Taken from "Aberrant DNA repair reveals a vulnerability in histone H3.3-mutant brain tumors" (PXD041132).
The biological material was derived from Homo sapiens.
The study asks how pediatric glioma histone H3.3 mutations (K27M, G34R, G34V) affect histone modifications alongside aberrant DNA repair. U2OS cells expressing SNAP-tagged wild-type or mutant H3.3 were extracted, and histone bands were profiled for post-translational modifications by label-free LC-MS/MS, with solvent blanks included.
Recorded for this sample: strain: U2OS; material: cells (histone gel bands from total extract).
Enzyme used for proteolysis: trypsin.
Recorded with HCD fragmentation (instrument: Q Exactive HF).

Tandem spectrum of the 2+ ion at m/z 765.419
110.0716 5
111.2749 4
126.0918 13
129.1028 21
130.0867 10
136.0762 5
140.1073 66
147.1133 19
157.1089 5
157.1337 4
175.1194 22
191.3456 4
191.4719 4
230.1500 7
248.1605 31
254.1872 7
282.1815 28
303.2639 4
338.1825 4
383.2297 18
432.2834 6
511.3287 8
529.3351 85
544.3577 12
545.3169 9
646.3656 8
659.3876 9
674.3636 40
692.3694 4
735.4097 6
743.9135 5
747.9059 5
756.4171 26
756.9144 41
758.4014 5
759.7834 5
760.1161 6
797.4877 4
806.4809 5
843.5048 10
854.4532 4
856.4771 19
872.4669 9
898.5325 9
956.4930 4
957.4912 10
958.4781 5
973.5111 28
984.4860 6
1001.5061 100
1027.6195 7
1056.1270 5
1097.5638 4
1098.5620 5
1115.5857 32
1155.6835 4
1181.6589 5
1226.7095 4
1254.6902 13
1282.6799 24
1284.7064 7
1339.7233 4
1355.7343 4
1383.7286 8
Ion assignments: 129.1028 y1-H2O, 130.0867 y1-NH3, 147.1133 y1, 230.1500 y2-H2O, 248.1605 y2, 254.1872 internal PK(prop)-CO, 282.1815 internal PK(prop), 383.2297 internal PK(prop)T, 432.2834 y3, 511.3287 y4-H2O, 529.3351 y4, 545.3169 b4, 646.3656 a5, 674.3636 b5, 692.3694 b11^2, 756.4171 parent-H2O^2, 756.9144 parent-NH3^2, 854.4532 b7-H2O, 856.4771 y7, 872.4669 b7, 973.5111 a8, 984.4860 b8-NH3, 1001.5061 b8, 1098.5620 b9, 1254.6902 a10, 1282.6799 b10, 1355.7343 y11-H2O, 1383.7286 b11
Candidate: RIFQEPTEPK(prop)TK
Match confidence: highly likely
PTMs: propionylation on K10
Formula: C69H112N18O21
Monoisotopic mass: 1528.8249 Da
Intensity explained: 66%
Cleavages seen: 7 of 11
Observed mass: 1528.823 Da